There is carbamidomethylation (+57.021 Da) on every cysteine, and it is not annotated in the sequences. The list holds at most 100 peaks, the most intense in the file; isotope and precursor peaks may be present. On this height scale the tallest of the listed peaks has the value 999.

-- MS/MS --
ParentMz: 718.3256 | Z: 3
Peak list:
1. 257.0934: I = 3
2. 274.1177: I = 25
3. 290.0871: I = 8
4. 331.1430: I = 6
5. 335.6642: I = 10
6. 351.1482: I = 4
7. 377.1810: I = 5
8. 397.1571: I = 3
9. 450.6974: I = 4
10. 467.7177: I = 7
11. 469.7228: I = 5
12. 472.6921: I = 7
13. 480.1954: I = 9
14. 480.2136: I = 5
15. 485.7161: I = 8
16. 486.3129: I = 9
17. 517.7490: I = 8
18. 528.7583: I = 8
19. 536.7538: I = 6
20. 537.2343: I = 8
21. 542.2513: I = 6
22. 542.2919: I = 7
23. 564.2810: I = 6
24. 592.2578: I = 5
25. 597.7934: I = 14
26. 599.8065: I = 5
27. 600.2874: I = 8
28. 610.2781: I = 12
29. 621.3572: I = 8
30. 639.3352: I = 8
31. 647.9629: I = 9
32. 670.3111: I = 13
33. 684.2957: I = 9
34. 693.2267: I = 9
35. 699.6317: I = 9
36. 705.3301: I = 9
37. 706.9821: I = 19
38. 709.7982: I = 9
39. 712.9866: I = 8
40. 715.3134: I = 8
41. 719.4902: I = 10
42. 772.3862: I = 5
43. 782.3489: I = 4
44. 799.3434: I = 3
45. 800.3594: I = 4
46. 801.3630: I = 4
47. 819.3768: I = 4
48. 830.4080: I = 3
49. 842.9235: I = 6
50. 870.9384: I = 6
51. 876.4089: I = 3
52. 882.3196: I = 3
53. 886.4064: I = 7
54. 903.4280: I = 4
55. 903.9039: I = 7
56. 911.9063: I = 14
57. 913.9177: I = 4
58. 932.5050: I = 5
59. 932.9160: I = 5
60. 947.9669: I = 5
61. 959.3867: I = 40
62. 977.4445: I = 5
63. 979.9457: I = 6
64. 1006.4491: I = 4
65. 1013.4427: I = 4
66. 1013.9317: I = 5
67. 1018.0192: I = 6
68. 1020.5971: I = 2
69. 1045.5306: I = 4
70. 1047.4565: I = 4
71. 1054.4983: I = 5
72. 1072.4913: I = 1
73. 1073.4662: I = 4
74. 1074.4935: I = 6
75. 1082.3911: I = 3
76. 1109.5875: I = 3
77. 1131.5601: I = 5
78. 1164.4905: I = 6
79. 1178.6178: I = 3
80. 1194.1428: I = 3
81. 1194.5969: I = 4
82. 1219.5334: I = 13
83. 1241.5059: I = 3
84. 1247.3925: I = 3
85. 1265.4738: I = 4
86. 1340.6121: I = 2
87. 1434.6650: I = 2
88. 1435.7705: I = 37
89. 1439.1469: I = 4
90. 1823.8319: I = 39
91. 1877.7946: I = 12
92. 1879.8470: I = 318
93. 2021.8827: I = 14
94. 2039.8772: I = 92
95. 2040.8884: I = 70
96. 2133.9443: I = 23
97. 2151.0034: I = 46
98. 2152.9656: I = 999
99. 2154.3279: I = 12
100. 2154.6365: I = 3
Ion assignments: y4 = 542.2513, y5 = 670.3111, y5 2+ = 335.6642, y6 = 799.3434, y7 = 959.3867, y7 2+ = 480.1954, y9 = 1219.5334, y9 2+ = 610.2781, y13 2+ = 911.9063, y14 = 1879.8470, y15 = 2039.8772, b2 = 274.1177, b3 = 331.1430, b7 2+ = 467.7177, b9 = 1194.5969, b9 2+ = 597.7934, b14 = 1877.7946, y15-H2O = 2021.8827, p = 2152.9656, y15 iso1 = 2040.8884
Best hit: LCGPYEK[+86.0368]FICEQEHEK, probability 0.35
Neutral mass: 2151.955 Da

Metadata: Material from Mus musculus was analysed. Sample details: material: kidney. Cleaved with trypsin. Run on timsTOF Pro. Note that fragments of known charge are reported as if singly charged.